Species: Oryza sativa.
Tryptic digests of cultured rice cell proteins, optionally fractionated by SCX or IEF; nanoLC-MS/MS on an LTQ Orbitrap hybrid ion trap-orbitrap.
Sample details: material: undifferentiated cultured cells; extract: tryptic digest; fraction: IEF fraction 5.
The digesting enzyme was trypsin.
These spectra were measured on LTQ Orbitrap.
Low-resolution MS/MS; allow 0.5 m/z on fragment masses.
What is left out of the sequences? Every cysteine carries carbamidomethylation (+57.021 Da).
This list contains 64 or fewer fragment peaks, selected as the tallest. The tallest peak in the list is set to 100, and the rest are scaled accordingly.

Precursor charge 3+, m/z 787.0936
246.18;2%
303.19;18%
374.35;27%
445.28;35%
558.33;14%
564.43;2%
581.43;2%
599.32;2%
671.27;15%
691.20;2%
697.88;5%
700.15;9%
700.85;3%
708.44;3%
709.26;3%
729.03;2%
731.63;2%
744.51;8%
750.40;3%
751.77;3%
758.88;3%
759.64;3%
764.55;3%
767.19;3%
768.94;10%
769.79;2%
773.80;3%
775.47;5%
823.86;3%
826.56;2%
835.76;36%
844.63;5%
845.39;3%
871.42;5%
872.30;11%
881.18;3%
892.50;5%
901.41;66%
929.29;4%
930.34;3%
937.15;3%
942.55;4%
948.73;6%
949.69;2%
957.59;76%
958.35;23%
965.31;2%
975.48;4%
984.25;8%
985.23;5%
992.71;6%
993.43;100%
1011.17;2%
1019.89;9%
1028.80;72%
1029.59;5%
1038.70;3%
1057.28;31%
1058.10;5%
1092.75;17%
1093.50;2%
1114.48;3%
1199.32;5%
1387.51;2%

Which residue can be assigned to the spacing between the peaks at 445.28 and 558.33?
The spacing of 113.05 matches leucine or isoleucine (L/I), whose residue mass is 113.08.

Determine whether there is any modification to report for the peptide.
None to report.

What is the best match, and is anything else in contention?
SPVTTLCIGQAASMASLLLAAGAR, probability 99%

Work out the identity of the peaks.
246.18 -> y2 | 303.19 -> y3 | 374.35 -> y4 | 445.28 -> y5 | 558.33 -> y6 | 671.27 -> y7 | 871.42 -> y9 | 942.55 -> y10 | 744.51 -> y16(2+) | 881.18 -> y18(2+) | 1038.70 -> y21(2+) | 599.32 -> b6 | 872.30 -> b8 | 929.29 -> b9 | 709.26 -> b14(2+) | 901.41 -> b18(2+) | 957.59 -> b19(2+) | 993.43 -> b20(2+) | 1028.80 -> b21(2+) | 1092.75 -> b23(2+) | 700.15 -> b14-H2O(2+) | 835.76 -> b17-H2O(2+) | 1019.89 -> b21-H2O(2+) | 1057.28 -> b10 or b22(2+)